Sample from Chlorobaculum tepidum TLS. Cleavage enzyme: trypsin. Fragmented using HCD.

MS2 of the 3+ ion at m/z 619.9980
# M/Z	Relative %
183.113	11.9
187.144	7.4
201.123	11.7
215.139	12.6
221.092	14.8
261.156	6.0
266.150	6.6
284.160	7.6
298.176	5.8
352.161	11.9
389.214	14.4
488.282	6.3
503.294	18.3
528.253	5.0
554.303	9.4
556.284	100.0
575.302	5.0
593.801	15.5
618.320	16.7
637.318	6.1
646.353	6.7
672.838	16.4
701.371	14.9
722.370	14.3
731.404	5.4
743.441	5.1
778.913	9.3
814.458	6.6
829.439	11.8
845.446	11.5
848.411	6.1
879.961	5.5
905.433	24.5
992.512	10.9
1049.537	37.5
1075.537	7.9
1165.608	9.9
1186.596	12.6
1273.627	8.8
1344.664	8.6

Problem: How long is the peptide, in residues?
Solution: The peptide has 17 residues.

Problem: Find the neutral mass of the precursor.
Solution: 1856.972 Da, calculated as (m/z − 1.00728) × 3.

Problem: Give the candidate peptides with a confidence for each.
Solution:
  VTTLVASHGFNIDTINR, 0.99

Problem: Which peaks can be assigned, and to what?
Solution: b2-H2O (183.113) | int TL-CO (187.144) | b2 (201.123) | int TL (215.139) | b3-H2O (284.160) | y4 (503.294) | y10^2 (593.801) | y5 (618.320) | y11^2 (637.318) | y12^2 (672.838) | y13^2 (722.370) | y6 (731.404) | y14^2 (778.913) | y15^2 (829.439) | y7 (845.446) | y16^2 (879.961) | y8 (992.512) | y9 (1049.537) | y10 (1186.596) | y11 (1273.627) | y12 (1344.664)

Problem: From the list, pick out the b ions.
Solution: b2.

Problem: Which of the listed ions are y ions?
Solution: y4, y5, y6, y7, y8, y9, y10, y11, y12, y13, y14, y15 and y16.

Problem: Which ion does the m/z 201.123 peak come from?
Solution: The m/z 201.123 peak is b2, meaning the first 2 residues (VT), charge 1+.